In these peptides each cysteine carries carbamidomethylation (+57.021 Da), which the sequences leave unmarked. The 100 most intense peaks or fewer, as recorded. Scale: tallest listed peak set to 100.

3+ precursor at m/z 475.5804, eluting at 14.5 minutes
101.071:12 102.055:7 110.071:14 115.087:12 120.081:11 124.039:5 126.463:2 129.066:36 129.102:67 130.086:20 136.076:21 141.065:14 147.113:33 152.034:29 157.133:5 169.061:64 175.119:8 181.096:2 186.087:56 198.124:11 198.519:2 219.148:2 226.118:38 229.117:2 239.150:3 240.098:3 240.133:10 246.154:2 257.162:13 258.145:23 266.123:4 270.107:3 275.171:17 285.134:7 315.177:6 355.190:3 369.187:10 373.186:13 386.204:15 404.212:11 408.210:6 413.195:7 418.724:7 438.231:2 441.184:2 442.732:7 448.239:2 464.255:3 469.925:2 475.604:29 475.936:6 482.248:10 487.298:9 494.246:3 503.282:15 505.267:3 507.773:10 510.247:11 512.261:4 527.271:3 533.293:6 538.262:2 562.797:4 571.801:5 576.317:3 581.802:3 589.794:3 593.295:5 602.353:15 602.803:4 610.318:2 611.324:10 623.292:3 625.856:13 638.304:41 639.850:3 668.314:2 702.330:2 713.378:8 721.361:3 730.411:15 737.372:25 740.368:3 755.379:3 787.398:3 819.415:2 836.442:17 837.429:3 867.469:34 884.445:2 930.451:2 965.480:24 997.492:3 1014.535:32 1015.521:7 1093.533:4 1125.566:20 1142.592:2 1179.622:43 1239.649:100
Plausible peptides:
#1 GQPQFHQVVEQK	99%
Modifications: none
Monoisotopic mass: 1423.7208 Da
Bonds covered: 10 of 11
Species: Sordaria macrospora
Cleavage: one end was not made by the enzyme
Order taken from the database: G1-Q2
Ion assignments: 147.11 (y1), 275.17 (y2), 404.21 (y3), 503.28 (y4), 602.35 (y5), 730.41 (y6), 867.47 (y7), 1014.54 (y8), 507.77 (y8^2), 1142.59 (y9), 571.80 (y9^2), 1239.65 (y10), 186.09 (b2), 129.10 (y1-H2O), 130.09 (y1-NH3), 257.16 (y2-H2O), 258.15 (y2-NH3), 386.20 (y3-H2O), 713.38 (y6-NH3), 1125.57 (y9-NH3), 562.80 (y9-H2O^2), 611.32 (y10-H2O^2), 169.06 (b2-NH3), 198.12 (internal QP-CO), 226.12 (internal QP), 229.12 (internal VE), 266.12 (internal HQ), 285.13 (internal FH), 373.19 (internal PQF), 413.20 (internal QFH), 510.25 (internal PQFH), 512.26 (internal FHQV), 638.30 (internal PQFHQ), 737.37 (internal PQFHQV), 101.07 (Imm-Q), 102.06 (Imm-E), 110.07 (Imm-H), 120.08 (Imm-F)

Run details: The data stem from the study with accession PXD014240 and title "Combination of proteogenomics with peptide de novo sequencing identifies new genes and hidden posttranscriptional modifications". The analysed material came from Sordaria macrospora. The sample: strain: R19027 (wild type); genotype: wild type; genome: PRJNA391581; material: mycelium; time: 7 days; medium: BMM liquid medium; method: trypsin digestion, pH 8. Proteolysis was carried out with trypsin.